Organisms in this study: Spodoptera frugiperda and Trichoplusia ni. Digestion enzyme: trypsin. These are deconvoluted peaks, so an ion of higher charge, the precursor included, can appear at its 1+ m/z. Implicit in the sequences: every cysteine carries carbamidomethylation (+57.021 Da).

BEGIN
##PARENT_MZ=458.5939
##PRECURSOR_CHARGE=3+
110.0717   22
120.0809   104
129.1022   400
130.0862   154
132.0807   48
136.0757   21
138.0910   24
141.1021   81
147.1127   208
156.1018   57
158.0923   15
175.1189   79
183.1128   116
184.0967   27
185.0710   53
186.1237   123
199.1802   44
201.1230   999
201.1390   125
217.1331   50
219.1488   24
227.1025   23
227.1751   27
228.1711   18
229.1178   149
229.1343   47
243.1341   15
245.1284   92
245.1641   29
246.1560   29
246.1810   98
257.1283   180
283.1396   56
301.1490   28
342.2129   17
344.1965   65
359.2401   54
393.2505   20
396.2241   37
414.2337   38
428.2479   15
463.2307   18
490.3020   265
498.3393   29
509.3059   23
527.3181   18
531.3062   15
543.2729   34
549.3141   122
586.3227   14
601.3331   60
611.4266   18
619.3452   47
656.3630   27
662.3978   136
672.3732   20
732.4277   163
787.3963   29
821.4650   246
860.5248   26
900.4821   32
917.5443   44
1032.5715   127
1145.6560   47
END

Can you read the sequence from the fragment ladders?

For precursor m/z 458.5939 and charge 3+: neutral mass 1372.760 Da.

Here is the y series, read from the C-terminus and starting from water plus a proton (19.018):
y1 147.1127: +128.0949 = K
y2 246.1810: +99.0683 = V
y3 393.2505: +147.0695 = F
y4 490.3020: +97.0515 = P
y5 619.3452: +129.0432 = E
y6 732.4277: +113.0825 = L/I
y7 860.5248: +128.0971 = K
y8 917.5443: +57.0195 = G
y9 1032.5715: +115.0272 = D
y10 1145.6560: +113.0845 = L/I
Last y ion to whole peptide (MH+): 228.11 = a gap, perhaps D + L/I, or E + V, or M + P

These steps get as far as <228.11>LDGKLEPFVK, leaving the gaps open. L = Leu or Ile.

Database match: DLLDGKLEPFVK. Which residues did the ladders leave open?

228.11 = DL (calculated 228.111)
Total: 1372.760 Da calculated, 1372.760 Da from the precursor.

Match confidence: 0.99
Assigned peaks:
m/z 201.1230: a2
m/z 129.1022: y1-18
m/z 490.3020: y4
m/z 147.1127: y1
m/z 732.4277: y6
m/z 130.0862: y1-17
m/z 229.1178: b2
m/z 1032.5715: y9
m/z 186.1237: internal GK
m/z 120.0809: immonium F
m/z 246.1810: y2
m/z 245.1284: internal PF
m/z 344.1965: internal PFV
m/z 601.3331: y5-18
m/z 217.1331: internal PF-28
m/z 1145.6560: y10
m/z 619.3452: y5
m/z 199.1802: internal LL-28
m/z 917.5443: y8
m/z 414.2337: internal LDGK
m/z 301.1490: internal DGK
m/z 227.1751: internal LL
m/z 860.5248: y7
m/z 227.1025: internal EP
m/z 393.2505: y3
m/z 228.1711: y2-18
m/z 428.2479: internal GKLE
m/z 243.1341: internal LE